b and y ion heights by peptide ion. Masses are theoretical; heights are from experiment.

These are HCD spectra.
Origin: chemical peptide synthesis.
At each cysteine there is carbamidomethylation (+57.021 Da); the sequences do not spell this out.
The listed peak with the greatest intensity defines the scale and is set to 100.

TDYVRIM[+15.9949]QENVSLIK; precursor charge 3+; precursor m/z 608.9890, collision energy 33
147.113	49 (y1)
217.082	84 (b2)
260.197	46 (y2)
373.281	10 (y3)
380.145	14 (b3)
460.313	27 (y4)
559.381	7 (y5)
635.315	11 (b5)
673.424	20 (y6)
673.877	24 (y11^2+)
723.411	50 (y12^2+)
748.399	7 (b6)
802.467	8 (y7)
804.943	100 (y13^2+)
862.456	37 (y14^2+)
895.434	7 (b7)
930.525	8 (y8)
1023.493	2 (b8)

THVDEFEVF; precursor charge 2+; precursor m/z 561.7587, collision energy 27
166.086	53 (y1)
239.114	4 (b2)
265.155	18 (y2)
338.182	5 (b3)
365.164	2 (b6^2+)
429.685	5 (b7^2+)
453.209	3 (b4)
479.219	1 (b8^2+)
582.252	15 (b5)
729.320	20 (b6)
858.363	100 (b7)
957.431	39 (b8)

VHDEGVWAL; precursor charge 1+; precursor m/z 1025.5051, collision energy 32
237.135	65 (b2)
352.162	42 (b3)
481.204	20 (b4)
538.226	90 (b5)
637.294	100 (b6)
823.373	20 (b7)
894.410	35 (b8)
926.437	10 (y8)

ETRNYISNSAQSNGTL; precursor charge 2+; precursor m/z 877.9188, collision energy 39
132.102	26 (y1)
233.150	42 (y2)
387.199	37 (b3)
501.242	54 (b4)
533.252	15 (b9^2+)
664.305	100 (b5)
777.389	88 (b6)
864.421	35 (b7)
978.464	49 (b8)
1065.496	41 (b9)
1091.533	17 (y11)
1136.533	54 (b10)
1264.592	23 (b11)

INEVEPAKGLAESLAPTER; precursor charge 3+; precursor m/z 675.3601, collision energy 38
175.119	35 (y1)
228.134	59 (b2)
251.635	13 (y4^2+)
304.162	4 (y2)
357.177	48 (b3)
405.209	12 (y3)
456.245	6 (b4)
502.262	100 (y4)
573.299	73 (y5)
636.351	26 (y12^2+)
671.870	6 (y13^2+)
686.383	28 (y6)
720.396	26 (y14^2+)
773.415	56 (y7)
784.918	4 (y15^2+)
834.452	2 (y16^2+)
898.973	2 (y17^2+)
902.458	39 (y8)
973.495	57 (y9)
1086.579	20 (y10)
1143.600	84 (y11)
1271.695	13 (y12)
1342.733	10 (y13)
1439.785	14 (y14)

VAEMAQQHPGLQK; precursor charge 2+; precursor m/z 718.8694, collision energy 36
147.113	9 (y1)
171.113	58 (b2)
275.171	11 (y2)
300.155	40 (b3)
388.255	5 (y3)
431.196	4 (b4)
445.277	14 (y4)
502.233	6 (b5)
503.775	4 (y9^2+)
542.330	100 (y5)
569.295	5 (y10^2+)
630.292	6 (b6)
669.335	4 (y12^2+)
679.389	14 (y6)
758.350	3 (b7)
807.447	7 (y7)
895.409	4 (b8)
935.506	8 (y8)
992.462	3 (b9)
1006.543	26 (y9)
1137.583	12 (y10)
1266.626	8 (y11)

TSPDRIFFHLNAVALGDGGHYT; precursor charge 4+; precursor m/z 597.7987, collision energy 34
120.066	8 (y1)
189.087	6 (b2)
267.619	1 (y5^2+)
283.129	1 (y2)
286.140	4 (b3)
325.132	2 (y6^2+)
410.185	2 (y8^2+)
420.188	7 (y3)
467.242	2 (b12^3+)
477.209	3 (y4)
534.231	18 (y5)
551.277	25 (b9^2+)
607.819	18 (b10^2+)
649.258	12 (y6)
664.841	68 (b11^2+)
670.352	3 (b6)
700.359	100 (b12^2+)
706.279	43 (y7)
749.894	33 (b13^2+)
785.412	26 (b14^2+)
817.420	3 (b7)
819.363	6 (y8)
890.400	5 (y9)
964.489	9 (b8)
1101.548	6 (b9)
1214.632	1 (b10)

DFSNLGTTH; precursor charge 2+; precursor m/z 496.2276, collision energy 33
156.077	100 (y1)
257.124	22 (y2)
263.103	19 (b2)
350.135	3 (b3)
358.172	7 (y3)
415.194	34 (y4)
528.278	19 (y5)
642.321	12 (y6)
729.353	37 (y7)